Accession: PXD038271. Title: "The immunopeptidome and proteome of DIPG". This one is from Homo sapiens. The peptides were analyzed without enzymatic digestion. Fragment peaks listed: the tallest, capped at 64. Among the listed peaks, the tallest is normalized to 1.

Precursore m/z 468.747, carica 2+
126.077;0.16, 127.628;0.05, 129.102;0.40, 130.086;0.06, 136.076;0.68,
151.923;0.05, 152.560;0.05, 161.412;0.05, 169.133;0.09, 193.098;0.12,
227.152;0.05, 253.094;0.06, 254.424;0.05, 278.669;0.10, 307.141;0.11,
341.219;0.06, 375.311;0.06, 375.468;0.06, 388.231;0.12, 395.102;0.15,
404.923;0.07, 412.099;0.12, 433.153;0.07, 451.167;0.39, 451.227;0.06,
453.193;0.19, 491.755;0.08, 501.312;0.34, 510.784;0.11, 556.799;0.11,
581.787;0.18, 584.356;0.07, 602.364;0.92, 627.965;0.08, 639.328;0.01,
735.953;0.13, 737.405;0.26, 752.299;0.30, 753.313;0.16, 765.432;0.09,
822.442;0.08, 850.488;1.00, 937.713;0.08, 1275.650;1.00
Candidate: GGGYTIRNV, near certain, 99%
Modified residues: none
Molecular formula: C40H65N13O13
Monoisotopic mass: 935.4825 Da
Share of listed intensity explained: 27%
Backbone bonds with an ion: 5 of 8
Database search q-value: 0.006
Precursor neutral mass: 935.479 Da
Order not shown by the fragments: R7-V9
Interpreted peaks: 602.364 is y5, 136.076 is Imm-Y, 501.312 is y4, 388.231 is y3, 765.432 is y6, 822.442 is y7, 584.356 is y5-H2O